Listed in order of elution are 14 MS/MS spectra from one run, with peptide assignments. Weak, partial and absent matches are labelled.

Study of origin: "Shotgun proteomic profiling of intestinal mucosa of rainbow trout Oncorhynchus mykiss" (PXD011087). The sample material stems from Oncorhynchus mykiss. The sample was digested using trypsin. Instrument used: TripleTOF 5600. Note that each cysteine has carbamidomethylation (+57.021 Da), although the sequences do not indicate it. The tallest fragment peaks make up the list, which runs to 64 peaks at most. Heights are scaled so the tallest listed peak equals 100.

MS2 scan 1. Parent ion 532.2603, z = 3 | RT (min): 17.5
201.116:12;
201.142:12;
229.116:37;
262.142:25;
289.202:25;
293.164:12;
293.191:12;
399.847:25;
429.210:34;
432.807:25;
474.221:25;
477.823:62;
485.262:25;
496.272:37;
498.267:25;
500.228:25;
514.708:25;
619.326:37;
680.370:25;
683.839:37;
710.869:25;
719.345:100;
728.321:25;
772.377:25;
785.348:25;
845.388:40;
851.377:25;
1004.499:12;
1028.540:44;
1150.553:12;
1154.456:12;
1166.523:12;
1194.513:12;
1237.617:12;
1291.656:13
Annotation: -
Call: no peptide assigned

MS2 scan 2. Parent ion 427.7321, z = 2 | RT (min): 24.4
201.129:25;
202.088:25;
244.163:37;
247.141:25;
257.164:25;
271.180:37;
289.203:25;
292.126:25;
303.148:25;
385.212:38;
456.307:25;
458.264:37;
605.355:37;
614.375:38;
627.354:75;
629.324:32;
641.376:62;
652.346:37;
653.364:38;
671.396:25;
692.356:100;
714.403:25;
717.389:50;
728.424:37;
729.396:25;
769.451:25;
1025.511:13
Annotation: -
Call: no peptide assigned

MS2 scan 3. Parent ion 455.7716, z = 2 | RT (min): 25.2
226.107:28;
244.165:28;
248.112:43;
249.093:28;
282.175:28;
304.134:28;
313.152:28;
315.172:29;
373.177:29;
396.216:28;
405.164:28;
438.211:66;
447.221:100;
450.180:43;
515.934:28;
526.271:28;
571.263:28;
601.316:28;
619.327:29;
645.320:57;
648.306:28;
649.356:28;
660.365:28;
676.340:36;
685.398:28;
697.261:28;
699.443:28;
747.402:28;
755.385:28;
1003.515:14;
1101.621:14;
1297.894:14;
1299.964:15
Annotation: -
Call: no peptide assigned

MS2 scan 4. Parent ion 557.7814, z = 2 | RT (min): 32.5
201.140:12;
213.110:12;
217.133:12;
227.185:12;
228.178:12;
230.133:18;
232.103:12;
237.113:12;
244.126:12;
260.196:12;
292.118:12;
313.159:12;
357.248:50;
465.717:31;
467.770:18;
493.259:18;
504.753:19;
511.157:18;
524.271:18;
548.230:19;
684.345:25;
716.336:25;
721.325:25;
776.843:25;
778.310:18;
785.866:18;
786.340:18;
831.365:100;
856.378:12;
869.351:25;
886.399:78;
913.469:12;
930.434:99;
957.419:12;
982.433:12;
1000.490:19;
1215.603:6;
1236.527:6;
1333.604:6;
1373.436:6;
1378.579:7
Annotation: -
Call: unknown

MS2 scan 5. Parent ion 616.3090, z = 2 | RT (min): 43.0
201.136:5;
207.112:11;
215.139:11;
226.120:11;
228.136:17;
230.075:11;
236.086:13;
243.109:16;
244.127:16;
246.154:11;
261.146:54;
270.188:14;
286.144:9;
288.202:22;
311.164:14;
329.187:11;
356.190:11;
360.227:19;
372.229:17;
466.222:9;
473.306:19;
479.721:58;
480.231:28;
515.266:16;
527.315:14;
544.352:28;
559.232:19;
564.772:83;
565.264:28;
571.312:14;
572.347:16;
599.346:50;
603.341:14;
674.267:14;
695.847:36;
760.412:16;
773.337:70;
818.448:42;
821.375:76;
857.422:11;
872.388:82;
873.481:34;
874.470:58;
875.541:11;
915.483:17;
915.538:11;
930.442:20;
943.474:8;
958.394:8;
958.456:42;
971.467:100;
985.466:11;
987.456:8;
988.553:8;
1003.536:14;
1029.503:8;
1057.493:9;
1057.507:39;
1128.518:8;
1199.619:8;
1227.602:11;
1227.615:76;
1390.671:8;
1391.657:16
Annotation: 261.15 is y2, 244.13 is b2, 559.23 is b5, 674.27 is b6, 773.34 is b7, 872.39 is b8, 971.47 is b9, 226.12 is b2-H2O, 943.47 is a9
Call: KDEDADVVVIE (confidence 75%)

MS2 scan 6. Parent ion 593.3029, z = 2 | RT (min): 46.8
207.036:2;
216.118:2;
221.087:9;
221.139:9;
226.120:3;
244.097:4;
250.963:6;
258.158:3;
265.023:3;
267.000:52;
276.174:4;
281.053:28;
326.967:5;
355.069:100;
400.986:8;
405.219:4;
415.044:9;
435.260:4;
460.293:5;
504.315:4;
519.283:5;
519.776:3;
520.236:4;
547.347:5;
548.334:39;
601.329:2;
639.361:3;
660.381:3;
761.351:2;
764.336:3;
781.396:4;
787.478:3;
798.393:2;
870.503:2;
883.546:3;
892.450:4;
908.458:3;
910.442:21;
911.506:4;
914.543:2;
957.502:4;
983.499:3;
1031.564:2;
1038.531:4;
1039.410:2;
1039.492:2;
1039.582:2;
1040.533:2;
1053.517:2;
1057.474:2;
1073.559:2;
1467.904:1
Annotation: 781.40 is y6, 910.44 is y7, 1038.53 is y8, 519.78 is y8++, 276.17 is b2, 405.22 is b3, 908.46 is b7, 1039.49 is b8, 258.16 is b2-H2O
Call: FKEFDQIMK (confidence 75%)

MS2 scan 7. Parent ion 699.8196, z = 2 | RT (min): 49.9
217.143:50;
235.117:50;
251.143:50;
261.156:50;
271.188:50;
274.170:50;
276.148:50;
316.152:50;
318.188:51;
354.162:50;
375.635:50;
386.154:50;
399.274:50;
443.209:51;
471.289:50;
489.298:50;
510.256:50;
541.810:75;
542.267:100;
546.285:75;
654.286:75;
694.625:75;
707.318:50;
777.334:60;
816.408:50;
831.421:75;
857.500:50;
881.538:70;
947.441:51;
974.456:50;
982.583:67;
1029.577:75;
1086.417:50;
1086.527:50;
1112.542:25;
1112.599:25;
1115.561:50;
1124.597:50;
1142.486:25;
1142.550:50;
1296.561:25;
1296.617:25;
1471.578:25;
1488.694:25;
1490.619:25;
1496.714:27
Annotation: -
Call: not identified

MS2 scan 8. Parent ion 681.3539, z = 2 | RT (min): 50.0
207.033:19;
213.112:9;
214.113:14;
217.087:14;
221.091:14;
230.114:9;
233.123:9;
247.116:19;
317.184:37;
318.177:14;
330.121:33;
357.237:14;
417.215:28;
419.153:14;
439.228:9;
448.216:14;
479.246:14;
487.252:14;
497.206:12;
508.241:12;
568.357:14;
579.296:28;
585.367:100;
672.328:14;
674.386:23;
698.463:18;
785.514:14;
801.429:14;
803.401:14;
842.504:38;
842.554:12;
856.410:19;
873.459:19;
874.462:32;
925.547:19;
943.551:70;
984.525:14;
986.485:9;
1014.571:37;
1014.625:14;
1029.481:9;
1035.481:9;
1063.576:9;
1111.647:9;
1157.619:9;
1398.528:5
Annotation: 585.37 is y5, 842.50 is y8, 943.55 is y9, 419.15 is b4, 925.55 is y9-H2O, 230.11 is int ATG
Call: ESMATGSIPITVR (confidence 85%)
Explained intensity: 28% | Bonds covered: 3 of 12

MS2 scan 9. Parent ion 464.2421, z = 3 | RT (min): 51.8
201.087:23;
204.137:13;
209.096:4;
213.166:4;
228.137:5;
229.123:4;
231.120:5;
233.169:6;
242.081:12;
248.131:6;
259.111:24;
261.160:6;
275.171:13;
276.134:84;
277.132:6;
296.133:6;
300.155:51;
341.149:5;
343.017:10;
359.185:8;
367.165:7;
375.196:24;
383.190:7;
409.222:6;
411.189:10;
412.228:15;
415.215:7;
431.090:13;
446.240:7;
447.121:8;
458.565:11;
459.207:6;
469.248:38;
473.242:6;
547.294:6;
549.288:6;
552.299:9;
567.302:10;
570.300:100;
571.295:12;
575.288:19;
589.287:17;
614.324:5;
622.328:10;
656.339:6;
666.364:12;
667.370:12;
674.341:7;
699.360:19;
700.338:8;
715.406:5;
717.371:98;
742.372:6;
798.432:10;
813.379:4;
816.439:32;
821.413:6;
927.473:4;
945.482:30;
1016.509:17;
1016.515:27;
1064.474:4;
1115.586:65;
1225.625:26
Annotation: -
Call: unidentified

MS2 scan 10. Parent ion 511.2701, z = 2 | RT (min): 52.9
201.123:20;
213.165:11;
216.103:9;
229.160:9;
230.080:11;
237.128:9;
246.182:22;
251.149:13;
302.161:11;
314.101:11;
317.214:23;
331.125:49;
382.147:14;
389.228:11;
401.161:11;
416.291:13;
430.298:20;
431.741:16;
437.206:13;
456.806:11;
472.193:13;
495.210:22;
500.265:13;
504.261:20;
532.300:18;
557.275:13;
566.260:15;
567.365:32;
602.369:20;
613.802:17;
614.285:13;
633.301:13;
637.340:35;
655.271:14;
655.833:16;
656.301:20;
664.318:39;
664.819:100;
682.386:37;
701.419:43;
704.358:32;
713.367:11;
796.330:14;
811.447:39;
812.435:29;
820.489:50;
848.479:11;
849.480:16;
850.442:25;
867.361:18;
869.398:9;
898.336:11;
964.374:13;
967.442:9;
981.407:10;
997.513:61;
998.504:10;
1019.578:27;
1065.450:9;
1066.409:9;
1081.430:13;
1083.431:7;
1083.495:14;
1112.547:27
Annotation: -
Call: no reliable match

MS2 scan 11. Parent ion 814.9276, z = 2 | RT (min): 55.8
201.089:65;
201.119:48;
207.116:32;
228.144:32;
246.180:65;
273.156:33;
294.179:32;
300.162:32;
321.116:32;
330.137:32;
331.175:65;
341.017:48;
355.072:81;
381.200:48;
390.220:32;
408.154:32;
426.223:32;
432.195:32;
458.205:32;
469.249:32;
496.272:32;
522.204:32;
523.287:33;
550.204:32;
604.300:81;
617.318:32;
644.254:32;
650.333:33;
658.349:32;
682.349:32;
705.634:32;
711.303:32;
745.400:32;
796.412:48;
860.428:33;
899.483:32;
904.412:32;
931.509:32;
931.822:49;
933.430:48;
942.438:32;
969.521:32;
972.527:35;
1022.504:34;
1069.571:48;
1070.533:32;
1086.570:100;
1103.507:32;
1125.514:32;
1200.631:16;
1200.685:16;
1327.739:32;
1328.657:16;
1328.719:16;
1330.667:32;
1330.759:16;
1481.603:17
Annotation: -
Call: unknown

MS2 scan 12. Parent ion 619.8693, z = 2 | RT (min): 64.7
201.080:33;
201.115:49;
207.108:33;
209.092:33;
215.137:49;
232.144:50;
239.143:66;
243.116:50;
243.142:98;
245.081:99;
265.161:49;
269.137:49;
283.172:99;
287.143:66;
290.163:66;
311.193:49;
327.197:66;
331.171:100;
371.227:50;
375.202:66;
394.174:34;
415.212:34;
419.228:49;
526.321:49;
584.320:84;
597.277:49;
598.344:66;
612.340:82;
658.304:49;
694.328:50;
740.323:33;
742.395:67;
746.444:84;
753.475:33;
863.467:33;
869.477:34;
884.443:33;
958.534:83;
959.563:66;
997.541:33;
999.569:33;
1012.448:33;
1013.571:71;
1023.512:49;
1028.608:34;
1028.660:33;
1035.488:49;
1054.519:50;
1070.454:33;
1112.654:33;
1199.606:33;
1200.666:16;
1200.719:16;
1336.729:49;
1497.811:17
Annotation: -
Call: no confident match

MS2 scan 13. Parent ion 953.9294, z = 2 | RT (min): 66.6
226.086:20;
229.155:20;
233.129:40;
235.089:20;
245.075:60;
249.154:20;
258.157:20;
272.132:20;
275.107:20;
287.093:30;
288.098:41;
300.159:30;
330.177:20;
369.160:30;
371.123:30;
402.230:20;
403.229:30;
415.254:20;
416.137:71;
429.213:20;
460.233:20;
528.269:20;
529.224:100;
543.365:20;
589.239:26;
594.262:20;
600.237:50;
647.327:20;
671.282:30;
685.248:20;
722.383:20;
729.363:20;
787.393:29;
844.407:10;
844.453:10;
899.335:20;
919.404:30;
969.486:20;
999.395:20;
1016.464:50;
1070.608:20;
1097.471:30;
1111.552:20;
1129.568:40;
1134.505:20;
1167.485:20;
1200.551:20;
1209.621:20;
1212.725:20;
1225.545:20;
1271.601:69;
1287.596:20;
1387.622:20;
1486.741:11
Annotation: -
Call: not identified

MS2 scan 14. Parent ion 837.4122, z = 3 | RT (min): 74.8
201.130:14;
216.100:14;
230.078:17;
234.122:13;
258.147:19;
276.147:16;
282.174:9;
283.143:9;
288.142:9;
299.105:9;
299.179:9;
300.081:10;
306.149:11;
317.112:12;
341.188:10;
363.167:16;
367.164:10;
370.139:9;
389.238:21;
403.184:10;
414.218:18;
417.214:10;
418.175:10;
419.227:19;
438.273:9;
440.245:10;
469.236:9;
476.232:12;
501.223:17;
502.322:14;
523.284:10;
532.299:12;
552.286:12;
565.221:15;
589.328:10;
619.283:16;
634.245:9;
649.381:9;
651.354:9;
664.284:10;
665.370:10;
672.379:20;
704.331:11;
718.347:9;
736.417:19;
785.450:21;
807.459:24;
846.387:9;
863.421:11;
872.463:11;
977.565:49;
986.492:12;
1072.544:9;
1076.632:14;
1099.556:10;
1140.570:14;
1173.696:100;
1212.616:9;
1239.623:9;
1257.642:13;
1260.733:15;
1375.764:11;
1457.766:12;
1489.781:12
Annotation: -
Call: no reliable match